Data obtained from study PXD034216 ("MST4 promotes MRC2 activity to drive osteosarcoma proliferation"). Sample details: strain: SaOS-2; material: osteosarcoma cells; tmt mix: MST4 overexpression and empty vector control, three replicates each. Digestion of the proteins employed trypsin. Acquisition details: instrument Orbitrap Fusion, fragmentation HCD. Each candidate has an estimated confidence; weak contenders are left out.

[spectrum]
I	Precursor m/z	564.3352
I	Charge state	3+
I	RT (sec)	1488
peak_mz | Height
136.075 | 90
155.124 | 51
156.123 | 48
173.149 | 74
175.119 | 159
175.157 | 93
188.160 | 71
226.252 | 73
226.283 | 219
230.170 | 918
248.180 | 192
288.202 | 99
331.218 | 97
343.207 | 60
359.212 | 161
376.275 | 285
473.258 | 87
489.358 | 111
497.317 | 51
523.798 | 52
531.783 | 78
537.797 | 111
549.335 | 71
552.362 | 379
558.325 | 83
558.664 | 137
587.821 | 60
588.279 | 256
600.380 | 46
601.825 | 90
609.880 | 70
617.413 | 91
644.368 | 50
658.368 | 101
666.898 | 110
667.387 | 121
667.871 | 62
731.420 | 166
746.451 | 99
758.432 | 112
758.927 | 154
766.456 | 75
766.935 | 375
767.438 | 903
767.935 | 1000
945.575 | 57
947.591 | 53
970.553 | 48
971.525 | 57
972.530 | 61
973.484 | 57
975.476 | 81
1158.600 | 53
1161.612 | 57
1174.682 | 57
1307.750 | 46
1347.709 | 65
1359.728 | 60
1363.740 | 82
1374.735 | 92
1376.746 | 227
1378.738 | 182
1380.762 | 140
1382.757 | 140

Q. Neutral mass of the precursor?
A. In daltons, 1689.984, from (m/z − 1.00728) × 3.

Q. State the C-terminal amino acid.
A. K, lysine.

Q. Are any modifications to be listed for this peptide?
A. Yes, modified as follows: a TMT 6/10/11-plex tag on the N-terminus, a TMT 6/10/11-plex tag on K4 and a TMT 6/10/11-plex tag on K8.

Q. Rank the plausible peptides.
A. [TMT6plex]-ENDK[TMT6plex]EQLK[TMT6plex] (confidence 99%)

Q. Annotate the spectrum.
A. y1 376.275; y2 489.358; y3 617.413; y4 746.451; y5 2+ 552.362; y6 2+ 609.880; y7 2+ 666.898; b1 359.212; b2 473.258; b3 588.279; b5 2+ 537.797; b6 2+ 601.825; b7 2+ 658.368; y3-NH3 600.380; a1 331.218; precursor-H2O 3+ 558.325; precursor-NH3 3+ 558.664; tag ion 230.170

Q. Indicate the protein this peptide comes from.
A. Phosphatidylinositol 4,5-bisphosphate 3-kinase catalytic subunit alpha isoform (PIK3CA, P42336), residues 525 to 532.

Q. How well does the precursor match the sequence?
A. The deviation from the calculated m/z of 564.3363 is -1.9 ppm.

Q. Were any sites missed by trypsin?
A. The sequence shows 1: after K4.